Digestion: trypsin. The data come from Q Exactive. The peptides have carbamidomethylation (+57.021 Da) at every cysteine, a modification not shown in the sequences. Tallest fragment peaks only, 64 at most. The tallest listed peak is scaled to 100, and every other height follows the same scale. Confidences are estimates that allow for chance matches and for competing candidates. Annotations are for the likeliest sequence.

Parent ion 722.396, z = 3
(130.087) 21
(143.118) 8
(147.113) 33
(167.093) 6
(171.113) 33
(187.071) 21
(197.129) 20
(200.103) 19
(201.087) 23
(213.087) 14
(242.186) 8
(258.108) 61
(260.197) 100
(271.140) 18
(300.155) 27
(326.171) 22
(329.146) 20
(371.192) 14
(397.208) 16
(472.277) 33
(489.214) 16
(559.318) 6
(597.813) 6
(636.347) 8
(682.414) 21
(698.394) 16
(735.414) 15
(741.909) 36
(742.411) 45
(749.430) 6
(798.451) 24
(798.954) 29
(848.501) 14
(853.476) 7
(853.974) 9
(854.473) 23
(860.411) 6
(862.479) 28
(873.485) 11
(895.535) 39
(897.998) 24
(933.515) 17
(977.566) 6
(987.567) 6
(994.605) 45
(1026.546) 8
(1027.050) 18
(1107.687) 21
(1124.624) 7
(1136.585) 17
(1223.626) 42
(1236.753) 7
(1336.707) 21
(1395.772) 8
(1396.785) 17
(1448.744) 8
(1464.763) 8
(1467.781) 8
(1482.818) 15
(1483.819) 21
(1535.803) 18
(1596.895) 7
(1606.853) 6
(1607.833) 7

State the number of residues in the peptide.
Residues: 20.

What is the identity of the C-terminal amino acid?
K (lysine).

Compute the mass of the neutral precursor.
(m/z − 1.00728) × 3 = 2164.166 Da.

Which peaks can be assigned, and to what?
| m/z | ion |
|---|---|
| 130.087 | y1-NH3+ |
| 143.118 | a2+ |
| 147.113 | y1+ |
| 171.113 | b2+ |
| 187.071 | GE internal |
| 200.103 | AQ internal |
| 201.087 | EA internal |
| 213.087 | PD internal |
| 242.186 | y2-H2O+ |
| 258.108 | GEA internal |
| 260.197 | y2+ |
| 271.140 | AAQ internal |
| 300.155 | b3+ |
| 326.171 | LPD internal |
| 329.146 | GEAA internal |
| 371.192 | b4+ |
| 472.277 | y4+ |
| 489.214 | QLSC internal |
| 682.414 | y6+ |
| 698.394 | y12++ |
| 741.909 | y13++ |
| 742.411 | y13++ isotope |
| 798.451 | y14++ |
| 798.954 | y14++ isotope |
| 853.476 | y15-H2O++ |
| 853.974 | y15-NH3++ |
| 862.479 | y15++ |
| 895.535 | y8+ |
| 897.998 | y16++ |
| 933.515 | y17++ |
| 994.605 | y9+ |
| 1026.546 | y19++ |
| 1027.050 | y19++ isotope |
| 1107.687 | y10+ |
| 1395.772 | y12+ |
| 1482.818 | y13+ |
| 1483.819 | y13+ isotope |

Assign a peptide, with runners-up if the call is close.
LGEAAQLSCQIVGRPLPDIK
Est. probability: 0.99

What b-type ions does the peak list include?
b2, b3 and b4.

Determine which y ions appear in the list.
y1, y2, y4, y6, y8, y9, y10, y12, y13, y14, y15, y16, y17 and y19.

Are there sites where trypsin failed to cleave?
Zero missed sites.